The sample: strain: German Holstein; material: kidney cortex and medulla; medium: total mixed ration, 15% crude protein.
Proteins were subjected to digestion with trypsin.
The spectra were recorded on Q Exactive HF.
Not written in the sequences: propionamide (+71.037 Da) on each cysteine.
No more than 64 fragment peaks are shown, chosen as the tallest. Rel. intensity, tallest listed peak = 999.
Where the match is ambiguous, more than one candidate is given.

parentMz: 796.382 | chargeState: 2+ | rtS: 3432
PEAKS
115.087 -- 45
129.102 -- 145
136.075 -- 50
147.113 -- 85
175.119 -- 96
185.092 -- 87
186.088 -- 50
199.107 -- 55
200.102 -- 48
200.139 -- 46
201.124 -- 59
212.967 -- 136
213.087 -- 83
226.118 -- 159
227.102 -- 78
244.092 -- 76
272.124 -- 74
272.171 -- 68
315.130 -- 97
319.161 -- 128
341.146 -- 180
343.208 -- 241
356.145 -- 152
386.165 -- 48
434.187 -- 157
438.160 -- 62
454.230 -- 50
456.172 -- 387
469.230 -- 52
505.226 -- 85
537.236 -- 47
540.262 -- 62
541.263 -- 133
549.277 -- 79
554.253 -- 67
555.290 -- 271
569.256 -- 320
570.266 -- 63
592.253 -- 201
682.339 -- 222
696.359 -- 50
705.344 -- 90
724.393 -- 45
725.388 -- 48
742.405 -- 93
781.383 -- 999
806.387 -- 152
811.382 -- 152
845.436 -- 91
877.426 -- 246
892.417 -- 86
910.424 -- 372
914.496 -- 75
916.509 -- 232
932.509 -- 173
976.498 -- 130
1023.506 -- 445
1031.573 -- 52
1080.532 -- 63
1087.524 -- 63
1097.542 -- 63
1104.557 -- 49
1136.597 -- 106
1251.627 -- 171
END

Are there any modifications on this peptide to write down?
No, there is none to report.

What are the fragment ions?
y1 at 175.119; y2 at 272.171; y3 at 343.208; y5 at 555.290; y7 at 781.383; y8 at 910.424; y9 at 1023.506; y10 at 1136.597; y11 at 1251.627; b2 at 213.087; b3 at 341.146; b4 at 456.172; b5 at 569.256; b6 at 682.339; b7 at 811.382; y8-H2O at 892.417; b4-H2O at 438.160; a2 at 185.092; a5 at 541.263; internal-EP-CO at 199.107; internal-PQ at 226.118; internal-EP at 227.102; internal-QD at 244.092; internal-EPE at 356.145; internal-PQDL at 454.230; internal-LEPE at 469.230; internal-PQDLLE at 696.359

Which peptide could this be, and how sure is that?
DPQDLLEPEPDAPR
How sure: secure

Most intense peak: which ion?
It is y7 at m/z 781.383: the last 7 residues (PEPDAPR), charge 1+.

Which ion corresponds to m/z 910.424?
The ion y8 accounts for m/z 910.424: the last 8 residues (EPEPDAPR), charge 1+.

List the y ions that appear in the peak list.
y1, y2, y3, y5, y7, y8, y9, y10 and y11.

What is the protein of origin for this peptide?
Protein phosphatase 1F (PPM1F, E1BF95), residues 413 to 426.